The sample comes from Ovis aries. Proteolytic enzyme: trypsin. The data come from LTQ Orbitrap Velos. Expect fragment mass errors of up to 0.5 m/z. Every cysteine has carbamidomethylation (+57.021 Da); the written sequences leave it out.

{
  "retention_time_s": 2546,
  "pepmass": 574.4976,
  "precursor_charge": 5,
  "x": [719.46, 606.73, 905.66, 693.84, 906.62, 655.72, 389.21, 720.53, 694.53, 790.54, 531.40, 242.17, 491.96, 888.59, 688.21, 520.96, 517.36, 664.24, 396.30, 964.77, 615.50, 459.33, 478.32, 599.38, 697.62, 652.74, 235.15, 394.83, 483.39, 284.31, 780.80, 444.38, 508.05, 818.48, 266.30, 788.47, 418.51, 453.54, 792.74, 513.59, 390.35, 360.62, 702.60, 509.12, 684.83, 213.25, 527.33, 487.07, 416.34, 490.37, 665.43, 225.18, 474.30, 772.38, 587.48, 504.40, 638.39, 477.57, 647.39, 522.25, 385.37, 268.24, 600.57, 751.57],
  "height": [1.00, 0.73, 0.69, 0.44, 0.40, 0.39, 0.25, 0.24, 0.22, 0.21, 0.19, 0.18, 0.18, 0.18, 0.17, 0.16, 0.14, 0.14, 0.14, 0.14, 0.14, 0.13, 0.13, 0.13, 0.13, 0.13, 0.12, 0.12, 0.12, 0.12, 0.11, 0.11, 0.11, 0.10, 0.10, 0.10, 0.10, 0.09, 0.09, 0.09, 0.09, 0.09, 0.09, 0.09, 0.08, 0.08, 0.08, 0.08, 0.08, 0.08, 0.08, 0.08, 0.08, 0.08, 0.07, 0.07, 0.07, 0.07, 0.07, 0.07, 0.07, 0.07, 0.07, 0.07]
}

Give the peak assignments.
* 284.31 = y2
* 697.62 = y6
* 964.77 = y9
* 615.50 = y11++
* 780.80 = y14++
* 520.96 = y14+++
* 606.73 = y17+++
* 693.84 = y19+++
* 389.21 = b3
* 490.37 = b4
* 719.46 = b6
* 360.62 = b6++
* 790.54 = b7
* 905.66 = b8
* 453.54 = b8++
* 266.30 = y2-H2O
* 225.18 = b2-NH3
* 587.48 = b5-NH3
* 655.72 = y18+++ or b12++
* 390.35 = b3 isotope
* 720.53 = b6 isotope
* 906.62 = b8 isotope

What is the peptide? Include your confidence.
{"KIFTNDADFSGITNDHKPAVSQVVHK": "99%"}

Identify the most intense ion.
The m/z 719.46 peak is b6, meaning the first 6 residues (KIFTND), charge 1+.